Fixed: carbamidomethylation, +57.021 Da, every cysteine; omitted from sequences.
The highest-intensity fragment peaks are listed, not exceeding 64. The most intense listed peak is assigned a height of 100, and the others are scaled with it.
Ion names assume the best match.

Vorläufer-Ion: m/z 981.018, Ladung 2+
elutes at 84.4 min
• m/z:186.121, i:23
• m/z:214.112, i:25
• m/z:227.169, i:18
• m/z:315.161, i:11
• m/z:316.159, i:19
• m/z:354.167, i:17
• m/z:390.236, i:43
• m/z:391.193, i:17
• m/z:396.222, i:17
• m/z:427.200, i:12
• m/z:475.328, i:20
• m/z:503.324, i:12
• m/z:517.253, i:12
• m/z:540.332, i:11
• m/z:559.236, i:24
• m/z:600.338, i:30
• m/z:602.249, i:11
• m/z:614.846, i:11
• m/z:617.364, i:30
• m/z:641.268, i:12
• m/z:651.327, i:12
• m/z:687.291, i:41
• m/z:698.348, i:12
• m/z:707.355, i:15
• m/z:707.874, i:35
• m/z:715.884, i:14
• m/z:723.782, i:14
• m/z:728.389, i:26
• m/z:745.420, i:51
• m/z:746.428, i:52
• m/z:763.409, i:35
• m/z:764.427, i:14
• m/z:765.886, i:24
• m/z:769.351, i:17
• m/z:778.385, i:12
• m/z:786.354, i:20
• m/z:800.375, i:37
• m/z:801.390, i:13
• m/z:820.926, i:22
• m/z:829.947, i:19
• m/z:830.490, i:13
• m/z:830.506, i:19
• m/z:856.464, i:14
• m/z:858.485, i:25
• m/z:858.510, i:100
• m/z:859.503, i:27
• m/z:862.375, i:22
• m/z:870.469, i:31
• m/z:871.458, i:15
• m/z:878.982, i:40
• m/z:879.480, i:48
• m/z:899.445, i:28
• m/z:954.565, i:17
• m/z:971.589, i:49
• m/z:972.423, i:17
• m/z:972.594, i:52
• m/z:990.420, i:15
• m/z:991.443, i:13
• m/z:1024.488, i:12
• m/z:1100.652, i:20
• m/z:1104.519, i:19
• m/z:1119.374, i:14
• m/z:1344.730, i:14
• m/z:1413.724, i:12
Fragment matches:
862.375: y8+
990.420: y9+
390.236: b3+
503.324: b4+
617.364: b5+
745.420: b6+
858.510: b7+
971.589: b8+
972.423: y9-H2O+
600.338: b5-NH3+
728.389: b6-NH3+
954.565: b8-NH3+
1413.724: b12-NH3+
475.328: a4+
830.506: a7+
391.193: internal YLN
972.594: b8+ isotope
Potential peptides: {"IIYLNQLLQEDSLNVAD": 0.90}
Matched intensity: 35%
Bond coverage: 7 of 16
Precursor neutral mass: 1960.021 Da
Order not shown by the fragments: I1-Y3, E10-D17

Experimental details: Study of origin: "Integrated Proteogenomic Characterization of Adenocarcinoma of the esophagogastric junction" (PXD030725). Taxonomy: Homo sapiens. Recorded for this sample: material: esophagogastric junction tissue. The sample was digested using trypsin. MS/MS acquired on autoflex.